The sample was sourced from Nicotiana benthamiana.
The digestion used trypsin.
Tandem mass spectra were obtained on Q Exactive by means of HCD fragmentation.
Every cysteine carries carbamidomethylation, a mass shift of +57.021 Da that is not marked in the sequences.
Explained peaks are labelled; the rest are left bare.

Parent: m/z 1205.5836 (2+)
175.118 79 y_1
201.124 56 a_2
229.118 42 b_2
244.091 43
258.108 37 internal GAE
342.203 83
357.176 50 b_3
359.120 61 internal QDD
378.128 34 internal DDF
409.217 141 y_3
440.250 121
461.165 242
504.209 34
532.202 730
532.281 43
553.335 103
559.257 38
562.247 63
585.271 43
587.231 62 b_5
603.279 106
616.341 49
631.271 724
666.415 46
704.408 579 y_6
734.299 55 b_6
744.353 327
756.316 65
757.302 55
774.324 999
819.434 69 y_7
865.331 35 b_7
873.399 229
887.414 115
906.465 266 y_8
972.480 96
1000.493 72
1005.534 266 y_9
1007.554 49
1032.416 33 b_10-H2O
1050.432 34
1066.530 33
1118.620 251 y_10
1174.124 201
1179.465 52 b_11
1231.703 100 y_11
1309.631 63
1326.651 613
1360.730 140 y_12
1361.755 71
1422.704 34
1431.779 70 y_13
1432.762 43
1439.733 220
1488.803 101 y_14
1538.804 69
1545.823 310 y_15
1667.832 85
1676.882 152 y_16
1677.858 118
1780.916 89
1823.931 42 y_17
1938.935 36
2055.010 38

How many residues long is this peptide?
Length: 22 residues.

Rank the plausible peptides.
DLQDDFMGGAEIIVSDPVVSFR
Chance of being right: 99%
Other candidates: n/a

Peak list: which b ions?
b2, b3, b5, b6, b7 and b11.